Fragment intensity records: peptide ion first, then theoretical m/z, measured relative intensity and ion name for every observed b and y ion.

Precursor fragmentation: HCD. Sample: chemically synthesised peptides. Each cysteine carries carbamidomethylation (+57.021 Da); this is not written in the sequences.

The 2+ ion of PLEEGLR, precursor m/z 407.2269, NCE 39
175.12	893	y1
211.14	250	b2
288.20	58	y2
345.22	472	y3
474.27	534	y4
603.31	962	y5
716.39	999	y6

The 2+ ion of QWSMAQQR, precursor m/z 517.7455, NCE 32
175.12	225	y1
303.18	100	y2
315.15	42	b2
431.24	162	y3
502.27	498	y4
633.31	236	y5
720.35	999	y6
906.43	85	y7

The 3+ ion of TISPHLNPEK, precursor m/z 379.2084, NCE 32
147.11	446	y1
215.14	140	b2
244.13	14	y4++
276.16	78	y2
302.17	9	b3
325.19	6	b6++
369.20	999	y6++
373.21	557	y3
399.22	6	b4
417.73	380	y7++
461.24	101	y8++
487.25	270	y4
517.79	6	y9++
536.28	4	b5
600.34	339	y5
737.39	250	y6
763.41	6	b7
834.45	68	y7
921.48	8	y8

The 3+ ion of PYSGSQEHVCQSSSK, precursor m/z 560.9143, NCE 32
147.11	80	y1
161.09	20	y3++
234.14	20	y2
261.12	155	b2
321.18	33	y3
348.16	37	b3
408.21	50	y4
443.69	47	b8++
466.72	41	y8++
493.22	31	b9++
638.78	69	y11++
667.29	190	y12++
696.30	149	y6
710.81	999	y13++
792.34	596	y14++
795.37	115	y7
932.43	81	y8
1061.47	50	y9

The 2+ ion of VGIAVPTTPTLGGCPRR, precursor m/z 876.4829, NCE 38
157.10	80	b2
175.12	474	y1
270.18	999	b3
341.22	803	b4
428.27	52	y3
440.29	60	b5
507.27	241	y9++
557.79	81	y10++
608.32	53	y11++
656.84	500	y12++
702.35	48	y6
706.38	92	y13++
741.90	51	y14++
826.95	71	y16++
916.48	42	y8
1013.53	231	y9
1215.63	66	y11
1312.68	665	y12
1595.87	75	y15

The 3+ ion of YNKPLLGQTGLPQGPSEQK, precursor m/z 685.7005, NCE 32
136.07	213	immonium Y
147.11	44	y1
275.17	77	y2
278.11	77	b2
294.65	11	y5++
387.19	8	y7++
393.73	9	b7++
404.21	16	y3
406.21	28	b3
435.72	678	y8++
457.76	21	b8++
491.25	20	y4
492.26	28	y9++
508.28	14	b9++
536.79	33	b10++
588.30	115	y5
593.33	17	b11++
616.35	29	b5
645.32	419	y6
729.43	66	b6
773.38	63	y7
786.45	38	b7
825.45	10	y16++
870.43	999	y8
889.49	22	y17++
914.51	34	b8
983.52	31	y9
1015.56	9	b9
1040.54	69	y10
1072.58	100	b10
1141.58	42	y11
1185.66	73	b11
1326.66	7	y13

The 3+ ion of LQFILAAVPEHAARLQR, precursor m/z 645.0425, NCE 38
175.12	502	y1
242.15	999	b2
389.22	330	b3
426.25	260	y7++
539.30	651	y9++
659.87	700	y12++
716.41	868	y13++
757.46	227	b7
772.95	277	y14++
846.49	518	y15++
980.54	113	y8
1077.59	335	y9

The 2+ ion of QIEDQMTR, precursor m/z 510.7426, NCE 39
175.12	499	y1
242.15	25	b2
276.17	306	y2
407.21	316	y3
535.27	827	y4
650.29	635	y5
779.34	999	y6
892.42	122	y7

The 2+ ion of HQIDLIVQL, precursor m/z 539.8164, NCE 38
132.10	165	y1
260.16	119	y2
266.12	435	b2
379.21	109	b3
494.24	389	b4
607.32	999	b5
720.40	576	b6
819.47	62	b7

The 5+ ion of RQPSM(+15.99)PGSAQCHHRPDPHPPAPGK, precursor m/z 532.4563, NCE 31
147.11	68	y1
283.67	118	y6++
285.17	268	b2
301.19	242	y3
308.65	47	b5++
400.72	548	y8++
429.20	46	b8++
469.25	253	b4
566.33	757	y6
601.29	73	y16+++
616.29	382	b5
620.28	420	b16+++
630.30	120	y17+++
649.31	108	y18+++
681.66	999	y19+++
800.44	202	y8
872.40	107	b15++
973.46	80	y18++

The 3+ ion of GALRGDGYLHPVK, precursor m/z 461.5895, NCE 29
129.07	203	b2
147.11	719	y1
240.65	349	y4++
246.18	90	y2
297.19	148	y5++
343.23	999	y3
395.70	73	b8++
407.23	230	y7++
452.24	109	b9++
480.29	319	y4
520.77	532	b10++
569.29	260	b11++
570.30	319	b6
593.38	217	y5
618.83	314	b12++
627.32	372	b7
627.85	587	y11++
663.37	88	y12++
790.38	475	b8
903.47	429	b9